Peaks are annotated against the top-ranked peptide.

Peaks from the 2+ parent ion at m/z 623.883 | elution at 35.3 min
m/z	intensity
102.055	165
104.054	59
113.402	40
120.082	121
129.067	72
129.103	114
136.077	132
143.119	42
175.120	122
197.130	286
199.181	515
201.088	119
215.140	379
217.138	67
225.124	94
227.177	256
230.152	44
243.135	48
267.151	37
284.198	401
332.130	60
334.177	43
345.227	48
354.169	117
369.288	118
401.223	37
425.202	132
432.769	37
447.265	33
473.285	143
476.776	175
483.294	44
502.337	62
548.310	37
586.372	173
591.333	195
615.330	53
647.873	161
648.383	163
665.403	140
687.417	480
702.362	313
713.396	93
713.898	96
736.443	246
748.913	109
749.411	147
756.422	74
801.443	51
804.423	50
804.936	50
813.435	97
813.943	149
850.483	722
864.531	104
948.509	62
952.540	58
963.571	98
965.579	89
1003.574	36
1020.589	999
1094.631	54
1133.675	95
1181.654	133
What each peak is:
136.077  Y immonium
175.120  y1
197.130  internal TI-H2O
199.181  a2
215.140  internal TI
227.177  b2
284.198  b3
334.177  internal GLY
345.227  y3
447.265  internal LGLY
473.285  y4
586.372  y5
687.417  y6
850.483  y7
963.571  y8
1020.589  y9
1133.675  y10
Peptide: LLGLYTIQVAR (0.99)
PTMs: none
Formula: C58H99N15O15
Calculated mass: 1245.7445 Da
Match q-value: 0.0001
From protein: Predicted oxidoreductase, contains short-chain dehydrogenase (SDR) and DUF2520 domains (SAMN02745219_01070, A0A1M6DZC1)
Location: 261-271
Observed mass: 1245.751 Da
Residues whose order the peaks leave open: V9-A10

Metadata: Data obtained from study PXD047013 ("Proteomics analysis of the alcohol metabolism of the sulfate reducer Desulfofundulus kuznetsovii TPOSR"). Source species: Desulfofundulus sp. TPOSR. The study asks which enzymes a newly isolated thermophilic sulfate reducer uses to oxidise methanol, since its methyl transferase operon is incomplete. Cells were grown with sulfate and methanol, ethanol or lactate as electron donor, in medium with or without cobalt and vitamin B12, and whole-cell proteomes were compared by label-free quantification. Conditions of this sample: strain: TPOSR (DSM 110707); genome: GCF_011393055.1; material: cells; treatment: lactate (20 mM) as electron donor; time: mid-exponential phase. Peptides were generated by digestion with trypsin. MS instrument: Orbitrap Exploris 480 | fragmentation: HCD.